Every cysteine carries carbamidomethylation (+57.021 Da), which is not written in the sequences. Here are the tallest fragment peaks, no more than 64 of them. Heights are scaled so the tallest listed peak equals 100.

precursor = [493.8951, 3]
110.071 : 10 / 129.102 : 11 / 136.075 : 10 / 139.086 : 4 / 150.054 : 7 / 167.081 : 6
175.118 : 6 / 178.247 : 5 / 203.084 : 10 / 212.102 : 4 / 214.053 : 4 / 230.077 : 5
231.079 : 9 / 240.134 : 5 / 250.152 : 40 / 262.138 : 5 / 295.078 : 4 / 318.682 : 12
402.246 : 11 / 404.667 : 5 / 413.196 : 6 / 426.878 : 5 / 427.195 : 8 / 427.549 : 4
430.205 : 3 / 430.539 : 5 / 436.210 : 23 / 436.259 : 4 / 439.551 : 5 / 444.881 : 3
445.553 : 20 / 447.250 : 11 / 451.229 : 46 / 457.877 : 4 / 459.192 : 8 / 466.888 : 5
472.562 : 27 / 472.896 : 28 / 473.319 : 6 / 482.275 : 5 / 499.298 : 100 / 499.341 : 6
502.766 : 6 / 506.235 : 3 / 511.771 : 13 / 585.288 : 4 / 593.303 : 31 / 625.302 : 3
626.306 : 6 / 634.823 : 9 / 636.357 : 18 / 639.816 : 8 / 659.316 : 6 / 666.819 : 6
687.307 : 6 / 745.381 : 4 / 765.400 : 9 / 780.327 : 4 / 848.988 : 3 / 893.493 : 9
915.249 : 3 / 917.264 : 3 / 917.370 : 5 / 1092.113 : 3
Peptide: M[+15.9949]M[+15.9949]YEKEHPNIR
Chance of being right: 99%
Molecular formula: C62H98N18O20S2 | Mass error: -0.8 ppm | Explained intensity: 57% | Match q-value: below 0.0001 | Precursor neutral mass: 1478.663 Da
Matched peaks: 499.298 y4; 250.152 y4^2; 593.303 y9^2; 472.896 precursor-CH4SO^3 13C; 472.562 precursor-CH4SO^3; 636.357 y5; 511.771 y8^2; 318.682 y5^2; 402.246 y3; 447.250 y7^2; 136.075 Y immonium; 110.071 H immonium; 765.400 y6; 634.823 y10-CH4SO^2; 893.493 y7; 231.079 b2-CH4SO; 175.118 y1; 502.766 y8-H2O^2; 666.819 y10^2; 482.275 y4-NH3; 295.078 b2; 212.102 internal PN; 780.327 b6-CH4SO; 444.881 y10^3

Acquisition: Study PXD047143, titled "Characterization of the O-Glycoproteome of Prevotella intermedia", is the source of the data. Species sampled: Prevotella intermedia ATCC 25611 = DSM 20706. Recorded for this sample: strain: ATCC 25611. Proteolytic enzyme: trypsin. The peptides were measured on Orbitrap Fusion Lumos.